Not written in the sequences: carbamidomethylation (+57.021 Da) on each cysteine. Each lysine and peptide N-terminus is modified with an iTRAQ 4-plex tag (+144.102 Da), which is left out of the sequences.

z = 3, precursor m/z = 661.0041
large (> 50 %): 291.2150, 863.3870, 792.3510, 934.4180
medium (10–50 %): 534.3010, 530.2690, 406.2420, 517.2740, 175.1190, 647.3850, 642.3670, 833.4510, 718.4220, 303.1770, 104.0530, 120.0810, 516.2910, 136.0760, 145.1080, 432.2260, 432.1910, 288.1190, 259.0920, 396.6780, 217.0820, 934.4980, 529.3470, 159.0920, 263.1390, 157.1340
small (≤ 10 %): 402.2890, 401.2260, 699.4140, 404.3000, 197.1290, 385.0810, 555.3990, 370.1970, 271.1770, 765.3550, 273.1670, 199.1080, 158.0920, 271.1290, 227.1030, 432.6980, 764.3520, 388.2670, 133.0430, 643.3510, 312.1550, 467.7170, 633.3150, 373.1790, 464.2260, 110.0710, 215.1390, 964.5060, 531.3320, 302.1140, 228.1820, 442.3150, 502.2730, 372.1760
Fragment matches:
* 291.22 = y1
* 406.24 = y2
* 534.30 = y3
* 647.39 = y4
* 718.42 = y5
* 833.45 = y6
* 934.50 = y7
* 273.17 = b1
* 401.23 = b2
* 530.27 = b3
* 792.35 = b5
* 863.39 = b6
* 934.42 = b7
* 516.29 = y3-H2O
* 517.27 = y3-NH3
* 502.27 = a3
* 764.35 = a5
* 197.13 = internal-LT-H2O
* 215.14 = internal-LT
* 217.08 = internal-TD
* 288.12 = internal-TDA
* 104.05 = imm(M)
* 145.11 = whole tag
Candidate sequences:
#1 QQEMMAALTDAIQDK (99%)
Mods: only the fixed ones
Calculated monoisotopic mass: 1979.9900 Da
Error: +0.2 ppm
Bonds covered: 13 of 14
Taxon: Mus musculus
Measured neutral mass: 1979.990 Da
Stretches of unproven order: none

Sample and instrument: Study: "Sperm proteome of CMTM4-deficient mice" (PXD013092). The sample was prepared from Mus musculus. Digested with trypsin. Instrument = Q Exactive.